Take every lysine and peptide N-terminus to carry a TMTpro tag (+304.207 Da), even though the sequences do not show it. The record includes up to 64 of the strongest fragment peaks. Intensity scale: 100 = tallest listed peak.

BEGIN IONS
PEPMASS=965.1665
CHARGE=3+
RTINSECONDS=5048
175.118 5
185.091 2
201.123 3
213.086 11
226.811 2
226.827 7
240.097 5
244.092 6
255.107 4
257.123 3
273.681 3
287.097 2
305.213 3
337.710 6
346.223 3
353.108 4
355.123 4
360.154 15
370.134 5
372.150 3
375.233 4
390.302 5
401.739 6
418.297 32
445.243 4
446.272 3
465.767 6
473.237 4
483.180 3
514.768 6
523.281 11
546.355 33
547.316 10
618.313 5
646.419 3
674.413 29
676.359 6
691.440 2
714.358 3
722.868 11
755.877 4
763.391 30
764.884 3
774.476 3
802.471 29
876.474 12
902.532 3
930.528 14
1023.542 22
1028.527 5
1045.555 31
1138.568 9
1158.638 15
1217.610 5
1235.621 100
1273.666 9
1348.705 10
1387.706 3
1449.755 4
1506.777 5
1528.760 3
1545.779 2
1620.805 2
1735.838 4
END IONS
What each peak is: [(175.118, "y1 +R"), (375.233, "y3 +SI"), (446.272, "y4 +A"), (547.316, "y5 +T"), (676.359, "y6 +E"), (763.391, "y7 +S"), (876.474, "y8 +I"), (1023.542, "y9 +F"), (1138.568, "y10 +D"), (1235.621, "y11 +P"), (618.313, "y11++"), (1348.705, "y12 +L"), (1449.755, "y13 +T"), (1506.777, "y14 +G"), (1620.805, "y15 +N"), (1735.838, "y16 +D"), (418.297, "b1 +I"), (546.355, "b2 +Q"), (674.413, "b3 +Q"), (802.471, "b4 +Q"), (930.528, "b5 +Q"), (1045.555, "b6 +D"), (1158.638, "b7 +I"), (1273.666, "b8 +D"), (1387.706, "b9 +N"), (1545.779, "b11 +GT"), (1217.610, "y11-H2O"), (1028.527, "b6-NH3"), (1528.760, "b11-NH3"), (390.302, "a1"), (646.419, "a3"), (774.476, "a4"), (902.532, "a5"), (185.091, "int PD-CO"), (201.123, "int IS"), (213.086, "int PD"), (244.092, "int QD"), (257.123, "int QQ"), (287.097, "int DNG"), (360.154, "int PDF"), (372.150, "int QQD"), (473.237, "int LPDF"), (305.213, "cleaved tag")]
First choice: IQQQQDIDNGTLPDFISETASIR, 99%
Calculated mass: 2892.4790 Da
Error: -0.4 ppm
Share of listed intensity explained: 83%
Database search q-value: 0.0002
Measured neutral mass: 2892.478 Da
Order taken from the database: S21-I22

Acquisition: For digestion, trypsin was used. Acquired on Orbitrap Fusion Lumos.